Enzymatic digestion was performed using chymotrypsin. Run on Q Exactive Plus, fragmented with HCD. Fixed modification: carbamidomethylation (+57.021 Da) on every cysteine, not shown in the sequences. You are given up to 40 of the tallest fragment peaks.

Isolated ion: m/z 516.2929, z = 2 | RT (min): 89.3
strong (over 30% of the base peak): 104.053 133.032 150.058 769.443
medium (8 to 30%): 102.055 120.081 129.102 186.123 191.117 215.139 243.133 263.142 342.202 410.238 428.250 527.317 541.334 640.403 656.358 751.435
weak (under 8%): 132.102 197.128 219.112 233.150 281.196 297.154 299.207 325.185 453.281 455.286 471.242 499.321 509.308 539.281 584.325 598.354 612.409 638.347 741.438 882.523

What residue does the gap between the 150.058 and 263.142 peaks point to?
The observed gap, 113.084, agrees with the residue mass of leucine or isoleucine (L/I), 113.084.

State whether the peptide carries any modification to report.
Modifications to report: none.

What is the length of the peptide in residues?
9 residues long.

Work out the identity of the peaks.
102.055 is imm(E), 104.053 is imm(M), 150.058 is y1, 186.123 is b2, 215.139 is int. IE-CO, 243.133 is int. IE, 263.142 is y2, 281.196 is b3-H2O, 299.207 is b3, 342.202 is int. IEV, 410.238 is b4-H2O, 428.250 is b4, 455.286 is int. IEVI, 471.242 is int. EVIE, 499.321 is a5, 509.308 is b5-H2O, 527.317 is b5, 612.409 is a6, 640.403 is b6, 751.435 is b7-H2O, 769.443 is b7, 882.523 is b8

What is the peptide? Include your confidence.
GKIEVIEIM
Reliability: very high, 99%

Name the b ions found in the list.
b2, b3, b4, b5, b6, b7 and b8.